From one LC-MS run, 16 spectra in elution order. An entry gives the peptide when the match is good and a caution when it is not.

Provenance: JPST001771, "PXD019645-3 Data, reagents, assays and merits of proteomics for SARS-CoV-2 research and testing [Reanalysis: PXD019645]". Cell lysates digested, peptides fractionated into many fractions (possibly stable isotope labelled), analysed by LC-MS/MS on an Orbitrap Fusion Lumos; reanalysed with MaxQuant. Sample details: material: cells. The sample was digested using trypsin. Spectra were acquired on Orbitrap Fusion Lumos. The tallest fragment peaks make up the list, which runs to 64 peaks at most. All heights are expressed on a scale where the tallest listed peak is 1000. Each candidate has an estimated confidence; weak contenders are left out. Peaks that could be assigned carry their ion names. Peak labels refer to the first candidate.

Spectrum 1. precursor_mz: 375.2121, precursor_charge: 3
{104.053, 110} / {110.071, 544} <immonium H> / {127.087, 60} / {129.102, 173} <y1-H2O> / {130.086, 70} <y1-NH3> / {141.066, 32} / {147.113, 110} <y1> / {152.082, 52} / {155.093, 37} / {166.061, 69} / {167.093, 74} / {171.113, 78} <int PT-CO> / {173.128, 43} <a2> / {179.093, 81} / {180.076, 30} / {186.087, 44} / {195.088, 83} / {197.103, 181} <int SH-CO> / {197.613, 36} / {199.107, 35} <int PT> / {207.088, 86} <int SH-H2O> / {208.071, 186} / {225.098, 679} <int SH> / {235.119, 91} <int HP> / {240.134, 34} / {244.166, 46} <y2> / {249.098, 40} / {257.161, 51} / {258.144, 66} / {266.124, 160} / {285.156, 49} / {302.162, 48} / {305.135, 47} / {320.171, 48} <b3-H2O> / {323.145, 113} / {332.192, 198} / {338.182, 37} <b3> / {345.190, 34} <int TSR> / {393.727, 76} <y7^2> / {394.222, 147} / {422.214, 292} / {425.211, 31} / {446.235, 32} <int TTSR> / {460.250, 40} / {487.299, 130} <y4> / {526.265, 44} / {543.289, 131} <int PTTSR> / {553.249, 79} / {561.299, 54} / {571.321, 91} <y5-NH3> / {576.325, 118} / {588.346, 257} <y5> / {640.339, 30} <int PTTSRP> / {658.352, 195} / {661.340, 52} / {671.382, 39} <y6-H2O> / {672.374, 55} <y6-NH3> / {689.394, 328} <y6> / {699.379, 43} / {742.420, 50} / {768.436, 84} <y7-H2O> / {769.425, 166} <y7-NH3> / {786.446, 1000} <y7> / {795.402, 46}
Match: LSHPTTSRPK (prob. 99%)
Calculated monoisotopic mass: 1122.6146 Da
Error: -0.1 ppm
Cleavages seen: 6 of 9
Precursor neutral mass: 1122.614 Da
Order not shown by the fragments: L1-H3, S7-R8

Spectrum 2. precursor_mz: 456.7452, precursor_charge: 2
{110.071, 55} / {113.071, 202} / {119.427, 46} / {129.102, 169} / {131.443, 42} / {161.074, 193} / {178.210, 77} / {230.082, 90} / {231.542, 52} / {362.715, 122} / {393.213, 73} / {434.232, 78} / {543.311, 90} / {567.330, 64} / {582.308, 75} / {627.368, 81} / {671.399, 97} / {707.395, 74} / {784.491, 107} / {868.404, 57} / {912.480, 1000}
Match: none found
Precursor neutral mass: 911.476 Da

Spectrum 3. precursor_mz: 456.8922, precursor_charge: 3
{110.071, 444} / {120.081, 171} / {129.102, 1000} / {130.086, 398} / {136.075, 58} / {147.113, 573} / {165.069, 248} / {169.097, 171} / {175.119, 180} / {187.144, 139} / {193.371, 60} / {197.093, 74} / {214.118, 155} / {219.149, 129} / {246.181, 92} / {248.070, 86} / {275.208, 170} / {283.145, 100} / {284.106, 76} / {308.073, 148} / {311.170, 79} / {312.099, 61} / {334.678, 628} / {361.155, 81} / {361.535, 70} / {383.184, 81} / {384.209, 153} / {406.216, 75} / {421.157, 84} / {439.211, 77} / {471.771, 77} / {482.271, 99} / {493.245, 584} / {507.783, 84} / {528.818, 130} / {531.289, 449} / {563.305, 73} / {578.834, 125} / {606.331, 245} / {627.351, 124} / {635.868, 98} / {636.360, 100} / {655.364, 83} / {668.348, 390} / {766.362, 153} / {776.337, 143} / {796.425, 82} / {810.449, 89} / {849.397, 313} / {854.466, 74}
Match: no reliable match
Precursor neutral mass: 1367.655 Da

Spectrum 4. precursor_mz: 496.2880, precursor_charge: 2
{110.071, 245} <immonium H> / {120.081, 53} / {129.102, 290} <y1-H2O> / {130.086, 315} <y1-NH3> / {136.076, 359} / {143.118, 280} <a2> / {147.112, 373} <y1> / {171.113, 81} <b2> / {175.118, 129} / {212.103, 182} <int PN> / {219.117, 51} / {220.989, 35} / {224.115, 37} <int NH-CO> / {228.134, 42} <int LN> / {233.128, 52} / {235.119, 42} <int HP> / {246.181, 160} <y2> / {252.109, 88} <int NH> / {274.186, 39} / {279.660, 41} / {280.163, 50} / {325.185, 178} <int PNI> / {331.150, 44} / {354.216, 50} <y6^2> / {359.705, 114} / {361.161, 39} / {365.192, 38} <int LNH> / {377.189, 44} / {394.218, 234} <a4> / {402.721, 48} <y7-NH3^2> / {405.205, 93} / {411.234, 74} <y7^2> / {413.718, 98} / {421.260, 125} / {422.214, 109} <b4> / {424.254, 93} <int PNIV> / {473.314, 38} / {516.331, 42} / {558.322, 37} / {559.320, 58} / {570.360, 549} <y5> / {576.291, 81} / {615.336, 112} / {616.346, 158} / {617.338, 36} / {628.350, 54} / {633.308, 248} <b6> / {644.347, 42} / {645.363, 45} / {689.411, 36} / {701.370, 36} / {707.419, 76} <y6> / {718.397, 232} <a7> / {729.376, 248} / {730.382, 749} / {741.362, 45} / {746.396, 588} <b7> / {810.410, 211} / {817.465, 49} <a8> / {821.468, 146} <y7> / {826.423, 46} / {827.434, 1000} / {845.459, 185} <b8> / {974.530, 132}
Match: GLNHPNIVK (prob. 99%)
Calculated monoisotopic mass: 990.5611 Da
Error: +0.4 ppm
Cleavages seen: 6 of 8
Precursor neutral mass: 990.561 Da
Order not shown by the fragments: G1-L2, P5-N6

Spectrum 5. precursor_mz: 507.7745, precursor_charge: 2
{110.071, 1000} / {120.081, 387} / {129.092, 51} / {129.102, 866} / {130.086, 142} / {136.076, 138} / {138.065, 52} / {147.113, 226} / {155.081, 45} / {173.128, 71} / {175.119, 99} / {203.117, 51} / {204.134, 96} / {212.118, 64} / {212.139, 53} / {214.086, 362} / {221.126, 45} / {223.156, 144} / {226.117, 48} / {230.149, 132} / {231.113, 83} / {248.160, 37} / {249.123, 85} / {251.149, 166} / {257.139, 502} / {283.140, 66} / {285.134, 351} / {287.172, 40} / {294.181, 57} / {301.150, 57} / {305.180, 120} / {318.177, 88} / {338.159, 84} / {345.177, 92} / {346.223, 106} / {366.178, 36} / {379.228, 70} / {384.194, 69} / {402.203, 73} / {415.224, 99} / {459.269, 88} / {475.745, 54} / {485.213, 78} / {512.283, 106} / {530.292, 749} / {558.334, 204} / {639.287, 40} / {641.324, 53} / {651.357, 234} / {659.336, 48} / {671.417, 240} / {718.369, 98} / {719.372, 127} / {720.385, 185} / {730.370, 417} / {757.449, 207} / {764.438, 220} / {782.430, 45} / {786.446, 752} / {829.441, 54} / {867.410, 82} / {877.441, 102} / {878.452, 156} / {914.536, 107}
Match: unassigned
Precursor neutral mass: 1013.534 Da

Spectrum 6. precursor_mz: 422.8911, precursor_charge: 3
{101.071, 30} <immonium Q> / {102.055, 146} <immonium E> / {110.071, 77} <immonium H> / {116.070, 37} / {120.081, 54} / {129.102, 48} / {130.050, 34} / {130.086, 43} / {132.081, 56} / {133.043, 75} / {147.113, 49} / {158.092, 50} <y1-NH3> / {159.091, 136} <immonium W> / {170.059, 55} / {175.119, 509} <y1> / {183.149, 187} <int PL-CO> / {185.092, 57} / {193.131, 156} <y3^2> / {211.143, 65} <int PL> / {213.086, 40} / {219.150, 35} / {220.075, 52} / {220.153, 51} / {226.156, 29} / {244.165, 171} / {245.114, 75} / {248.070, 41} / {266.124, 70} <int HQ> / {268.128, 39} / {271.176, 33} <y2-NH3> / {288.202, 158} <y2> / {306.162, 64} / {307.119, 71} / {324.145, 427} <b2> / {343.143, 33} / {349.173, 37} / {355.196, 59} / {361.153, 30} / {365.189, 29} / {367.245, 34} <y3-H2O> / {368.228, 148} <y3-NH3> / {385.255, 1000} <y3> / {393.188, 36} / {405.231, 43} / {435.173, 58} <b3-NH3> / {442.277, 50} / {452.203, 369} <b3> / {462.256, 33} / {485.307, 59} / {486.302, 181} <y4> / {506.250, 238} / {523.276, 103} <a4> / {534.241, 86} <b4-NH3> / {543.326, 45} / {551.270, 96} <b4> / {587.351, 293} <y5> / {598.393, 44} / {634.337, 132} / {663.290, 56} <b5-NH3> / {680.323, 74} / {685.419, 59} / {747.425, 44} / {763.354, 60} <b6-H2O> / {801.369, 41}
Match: WHQVETTPLR (prob. 99%)
Calculated monoisotopic mass: 1265.6517 Da
Error: -0.2 ppm
Cleavages seen: 8 of 9
Precursor neutral mass: 1265.651 Da
Order not shown by the fragments: W1-H2

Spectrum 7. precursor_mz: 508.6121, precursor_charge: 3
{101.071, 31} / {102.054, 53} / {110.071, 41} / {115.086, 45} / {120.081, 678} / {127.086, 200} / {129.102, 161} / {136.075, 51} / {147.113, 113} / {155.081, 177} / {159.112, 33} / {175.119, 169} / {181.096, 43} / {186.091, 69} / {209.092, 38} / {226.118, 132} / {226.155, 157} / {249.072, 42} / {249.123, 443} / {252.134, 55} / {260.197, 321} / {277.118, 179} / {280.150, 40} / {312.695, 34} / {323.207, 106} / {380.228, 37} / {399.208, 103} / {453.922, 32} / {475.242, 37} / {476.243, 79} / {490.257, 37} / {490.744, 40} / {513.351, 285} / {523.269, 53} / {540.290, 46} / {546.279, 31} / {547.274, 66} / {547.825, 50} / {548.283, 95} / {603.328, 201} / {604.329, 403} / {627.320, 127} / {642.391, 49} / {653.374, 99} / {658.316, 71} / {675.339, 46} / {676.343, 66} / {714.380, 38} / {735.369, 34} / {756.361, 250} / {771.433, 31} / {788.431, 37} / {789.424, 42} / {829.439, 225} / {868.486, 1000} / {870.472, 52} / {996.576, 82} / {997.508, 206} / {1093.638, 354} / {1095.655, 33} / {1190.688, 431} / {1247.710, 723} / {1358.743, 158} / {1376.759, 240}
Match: none found
Precursor neutral mass: 1522.814 Da

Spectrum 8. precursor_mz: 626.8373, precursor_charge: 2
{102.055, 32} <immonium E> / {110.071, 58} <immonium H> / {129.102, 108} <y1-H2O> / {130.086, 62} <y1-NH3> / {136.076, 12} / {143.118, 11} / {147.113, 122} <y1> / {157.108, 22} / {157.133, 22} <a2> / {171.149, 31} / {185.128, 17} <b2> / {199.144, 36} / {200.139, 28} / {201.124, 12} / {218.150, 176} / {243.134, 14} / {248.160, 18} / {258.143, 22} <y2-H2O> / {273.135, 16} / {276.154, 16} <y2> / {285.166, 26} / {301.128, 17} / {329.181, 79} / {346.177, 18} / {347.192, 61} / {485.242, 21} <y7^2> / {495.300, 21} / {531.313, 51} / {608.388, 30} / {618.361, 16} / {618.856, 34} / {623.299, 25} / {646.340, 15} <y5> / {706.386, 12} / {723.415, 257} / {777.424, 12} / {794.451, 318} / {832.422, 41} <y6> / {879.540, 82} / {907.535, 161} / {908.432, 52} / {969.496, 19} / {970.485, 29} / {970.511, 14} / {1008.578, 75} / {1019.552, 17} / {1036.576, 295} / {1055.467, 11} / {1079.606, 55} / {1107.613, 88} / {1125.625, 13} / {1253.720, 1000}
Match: ALVHWELQEK (prob. 90%)
Calculated monoisotopic mass: 1251.6612 Da
Error: -0.9 ppm
Cleavages seen: 6 of 9
Precursor neutral mass: 1251.660 Da
Order not shown by the fragments: A1-L2, E6-Q8

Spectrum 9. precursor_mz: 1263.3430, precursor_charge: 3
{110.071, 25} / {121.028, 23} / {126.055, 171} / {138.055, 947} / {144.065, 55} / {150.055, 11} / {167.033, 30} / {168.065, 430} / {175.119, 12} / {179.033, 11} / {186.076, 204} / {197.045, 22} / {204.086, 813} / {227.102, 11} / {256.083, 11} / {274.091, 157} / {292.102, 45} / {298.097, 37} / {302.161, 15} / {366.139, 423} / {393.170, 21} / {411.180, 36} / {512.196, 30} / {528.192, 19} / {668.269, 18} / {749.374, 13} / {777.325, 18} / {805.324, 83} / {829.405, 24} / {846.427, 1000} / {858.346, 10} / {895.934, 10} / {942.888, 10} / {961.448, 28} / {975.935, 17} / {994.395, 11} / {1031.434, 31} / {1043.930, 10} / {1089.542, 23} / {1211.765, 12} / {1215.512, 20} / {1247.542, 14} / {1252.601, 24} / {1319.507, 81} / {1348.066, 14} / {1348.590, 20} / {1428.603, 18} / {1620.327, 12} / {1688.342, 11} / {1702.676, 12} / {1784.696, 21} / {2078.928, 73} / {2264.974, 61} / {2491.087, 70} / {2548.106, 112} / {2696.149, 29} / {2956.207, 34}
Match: no peptide assigned
Precursor neutral mass: 3787.007 Da

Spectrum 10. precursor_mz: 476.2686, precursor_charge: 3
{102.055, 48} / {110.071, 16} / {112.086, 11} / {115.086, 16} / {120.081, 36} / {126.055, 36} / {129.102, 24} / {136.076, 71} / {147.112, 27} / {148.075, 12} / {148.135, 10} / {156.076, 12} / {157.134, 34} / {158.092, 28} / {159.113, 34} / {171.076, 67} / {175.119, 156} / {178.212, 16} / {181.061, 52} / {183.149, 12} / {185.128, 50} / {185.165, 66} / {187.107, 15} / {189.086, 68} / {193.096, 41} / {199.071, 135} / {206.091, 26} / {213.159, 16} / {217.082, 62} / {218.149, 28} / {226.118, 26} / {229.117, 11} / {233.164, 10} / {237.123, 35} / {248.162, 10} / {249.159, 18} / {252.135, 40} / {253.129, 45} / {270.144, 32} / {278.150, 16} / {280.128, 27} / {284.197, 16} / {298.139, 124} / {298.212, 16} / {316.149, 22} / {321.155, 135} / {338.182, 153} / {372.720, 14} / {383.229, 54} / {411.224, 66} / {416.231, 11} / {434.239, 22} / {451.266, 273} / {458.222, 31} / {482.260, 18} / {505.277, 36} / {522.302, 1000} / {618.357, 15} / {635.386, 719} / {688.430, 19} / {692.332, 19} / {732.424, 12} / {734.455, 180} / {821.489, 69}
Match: unidentified
Precursor neutral mass: 1425.784 Da

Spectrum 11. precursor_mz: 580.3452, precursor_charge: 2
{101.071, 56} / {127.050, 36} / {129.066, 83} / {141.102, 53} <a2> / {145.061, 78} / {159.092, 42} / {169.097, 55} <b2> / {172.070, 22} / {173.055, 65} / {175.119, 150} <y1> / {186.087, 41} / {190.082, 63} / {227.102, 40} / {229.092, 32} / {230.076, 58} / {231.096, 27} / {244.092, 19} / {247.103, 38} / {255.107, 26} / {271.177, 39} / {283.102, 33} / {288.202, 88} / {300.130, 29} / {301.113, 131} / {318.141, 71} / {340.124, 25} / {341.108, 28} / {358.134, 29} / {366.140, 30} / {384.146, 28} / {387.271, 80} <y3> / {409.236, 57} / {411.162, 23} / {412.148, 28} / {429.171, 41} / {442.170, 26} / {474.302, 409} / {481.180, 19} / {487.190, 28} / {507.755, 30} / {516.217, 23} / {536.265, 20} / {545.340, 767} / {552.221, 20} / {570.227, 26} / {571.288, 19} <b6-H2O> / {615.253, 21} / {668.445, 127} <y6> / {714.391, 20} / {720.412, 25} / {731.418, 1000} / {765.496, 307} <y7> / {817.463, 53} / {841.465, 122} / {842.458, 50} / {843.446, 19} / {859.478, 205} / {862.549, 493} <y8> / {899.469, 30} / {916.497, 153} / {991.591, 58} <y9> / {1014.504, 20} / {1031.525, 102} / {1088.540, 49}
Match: APEPPPALIVR (prob. 80%); alternatively none of these (prob. 20%)
Precursor neutral mass: 1158.676 Da

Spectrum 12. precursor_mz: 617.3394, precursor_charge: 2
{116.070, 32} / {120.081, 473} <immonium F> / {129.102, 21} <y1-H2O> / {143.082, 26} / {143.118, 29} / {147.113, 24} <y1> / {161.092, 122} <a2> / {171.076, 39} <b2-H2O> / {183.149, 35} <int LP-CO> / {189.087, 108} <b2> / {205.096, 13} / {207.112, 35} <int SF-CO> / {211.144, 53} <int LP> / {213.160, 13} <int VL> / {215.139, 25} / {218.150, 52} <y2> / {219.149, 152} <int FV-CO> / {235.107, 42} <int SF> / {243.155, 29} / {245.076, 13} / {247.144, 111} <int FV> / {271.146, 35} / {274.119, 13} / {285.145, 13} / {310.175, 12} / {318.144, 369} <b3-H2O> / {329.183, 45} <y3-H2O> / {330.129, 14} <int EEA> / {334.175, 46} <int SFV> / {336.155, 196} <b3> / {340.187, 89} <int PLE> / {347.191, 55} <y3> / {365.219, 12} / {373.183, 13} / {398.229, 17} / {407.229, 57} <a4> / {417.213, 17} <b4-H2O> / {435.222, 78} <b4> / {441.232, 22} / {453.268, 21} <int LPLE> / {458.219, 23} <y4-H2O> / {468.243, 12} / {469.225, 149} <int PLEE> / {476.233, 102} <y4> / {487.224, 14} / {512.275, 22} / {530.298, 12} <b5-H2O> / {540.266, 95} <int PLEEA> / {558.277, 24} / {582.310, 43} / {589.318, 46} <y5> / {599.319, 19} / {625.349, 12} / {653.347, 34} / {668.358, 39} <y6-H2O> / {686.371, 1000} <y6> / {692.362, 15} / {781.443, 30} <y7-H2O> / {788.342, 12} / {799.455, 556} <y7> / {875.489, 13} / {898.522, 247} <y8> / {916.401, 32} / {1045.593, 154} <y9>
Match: TSFVLPLEEAK (prob. 99%)
Calculated monoisotopic mass: 1232.6653 Da
Error: -0.8 ppm
Cleavages seen: 9 of 10
Precursor neutral mass: 1232.664 Da
Order not shown by the fragments: T1-S2

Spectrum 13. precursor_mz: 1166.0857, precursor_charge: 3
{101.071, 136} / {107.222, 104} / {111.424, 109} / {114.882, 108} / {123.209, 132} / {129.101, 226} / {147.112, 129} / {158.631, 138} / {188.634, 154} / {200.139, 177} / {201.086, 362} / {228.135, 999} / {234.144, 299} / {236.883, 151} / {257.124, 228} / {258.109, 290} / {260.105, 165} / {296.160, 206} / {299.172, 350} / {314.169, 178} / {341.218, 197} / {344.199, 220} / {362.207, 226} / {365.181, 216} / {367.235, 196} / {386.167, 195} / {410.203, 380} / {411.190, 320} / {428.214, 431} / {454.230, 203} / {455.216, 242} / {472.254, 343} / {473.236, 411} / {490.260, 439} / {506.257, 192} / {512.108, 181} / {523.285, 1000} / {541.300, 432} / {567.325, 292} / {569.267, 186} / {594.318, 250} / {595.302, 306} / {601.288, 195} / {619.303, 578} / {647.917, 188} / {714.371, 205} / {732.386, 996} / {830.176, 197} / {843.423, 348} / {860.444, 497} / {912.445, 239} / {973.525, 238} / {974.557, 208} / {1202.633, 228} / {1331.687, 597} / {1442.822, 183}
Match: unknown
Precursor neutral mass: 3495.235 Da

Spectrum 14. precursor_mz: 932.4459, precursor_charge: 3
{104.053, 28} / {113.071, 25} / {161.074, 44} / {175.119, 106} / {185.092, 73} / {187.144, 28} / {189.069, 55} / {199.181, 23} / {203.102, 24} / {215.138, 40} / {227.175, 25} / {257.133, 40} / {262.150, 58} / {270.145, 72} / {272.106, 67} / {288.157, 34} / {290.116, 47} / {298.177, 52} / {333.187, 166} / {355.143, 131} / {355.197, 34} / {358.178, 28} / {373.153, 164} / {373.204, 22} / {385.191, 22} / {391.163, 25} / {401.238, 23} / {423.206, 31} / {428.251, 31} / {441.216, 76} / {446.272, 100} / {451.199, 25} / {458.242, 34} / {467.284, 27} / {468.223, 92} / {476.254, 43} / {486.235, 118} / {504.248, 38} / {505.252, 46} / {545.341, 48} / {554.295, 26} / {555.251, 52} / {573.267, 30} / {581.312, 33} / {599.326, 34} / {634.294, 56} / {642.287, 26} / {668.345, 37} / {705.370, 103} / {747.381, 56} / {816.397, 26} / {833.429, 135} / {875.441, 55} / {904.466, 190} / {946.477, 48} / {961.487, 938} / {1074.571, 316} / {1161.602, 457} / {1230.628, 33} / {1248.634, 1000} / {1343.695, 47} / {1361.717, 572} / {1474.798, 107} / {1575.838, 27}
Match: unidentified
Precursor neutral mass: 2794.316 Da

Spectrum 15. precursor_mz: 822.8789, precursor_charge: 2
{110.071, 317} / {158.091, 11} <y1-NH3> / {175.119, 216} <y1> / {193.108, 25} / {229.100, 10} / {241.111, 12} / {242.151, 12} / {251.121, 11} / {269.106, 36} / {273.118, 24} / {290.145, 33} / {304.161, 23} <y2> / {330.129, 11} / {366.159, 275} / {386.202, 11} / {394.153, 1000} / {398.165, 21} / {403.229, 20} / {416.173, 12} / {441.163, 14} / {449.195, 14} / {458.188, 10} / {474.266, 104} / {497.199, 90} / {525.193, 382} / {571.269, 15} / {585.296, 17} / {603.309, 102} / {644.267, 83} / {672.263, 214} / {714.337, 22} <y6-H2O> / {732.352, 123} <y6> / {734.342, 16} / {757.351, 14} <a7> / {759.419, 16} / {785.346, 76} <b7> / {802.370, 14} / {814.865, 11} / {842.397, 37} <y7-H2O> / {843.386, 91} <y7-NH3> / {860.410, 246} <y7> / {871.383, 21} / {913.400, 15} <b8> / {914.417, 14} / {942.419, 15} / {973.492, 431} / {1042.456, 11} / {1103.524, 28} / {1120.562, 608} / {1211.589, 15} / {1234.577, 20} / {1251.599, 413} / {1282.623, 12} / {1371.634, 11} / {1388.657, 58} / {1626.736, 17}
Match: (pyro)-QWLEASSQLEEGER (prob. 35%); alternatively (pyro)-QWLEASSQELEGER (prob. 10%); alternatively none of these (prob. 55%)
The order of two neighbouring residues is in doubt.
Precursor neutral mass: 1643.743 Da

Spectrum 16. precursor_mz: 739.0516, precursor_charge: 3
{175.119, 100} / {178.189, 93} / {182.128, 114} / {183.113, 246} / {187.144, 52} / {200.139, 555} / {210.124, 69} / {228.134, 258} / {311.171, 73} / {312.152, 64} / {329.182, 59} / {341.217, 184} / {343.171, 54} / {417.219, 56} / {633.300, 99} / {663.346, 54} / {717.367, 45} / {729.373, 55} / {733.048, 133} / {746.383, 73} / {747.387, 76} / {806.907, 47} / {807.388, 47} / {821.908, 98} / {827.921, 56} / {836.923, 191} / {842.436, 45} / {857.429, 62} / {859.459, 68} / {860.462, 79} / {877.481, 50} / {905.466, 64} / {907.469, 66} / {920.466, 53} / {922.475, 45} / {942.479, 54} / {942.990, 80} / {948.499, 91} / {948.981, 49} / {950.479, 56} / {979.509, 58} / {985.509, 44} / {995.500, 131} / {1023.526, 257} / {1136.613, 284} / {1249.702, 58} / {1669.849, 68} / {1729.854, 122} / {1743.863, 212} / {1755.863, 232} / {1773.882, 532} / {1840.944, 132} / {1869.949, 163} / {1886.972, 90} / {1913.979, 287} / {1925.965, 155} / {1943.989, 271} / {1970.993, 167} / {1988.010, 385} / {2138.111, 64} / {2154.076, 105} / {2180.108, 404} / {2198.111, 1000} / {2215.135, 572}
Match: unidentified
Precursor neutral mass: 2214.133 Da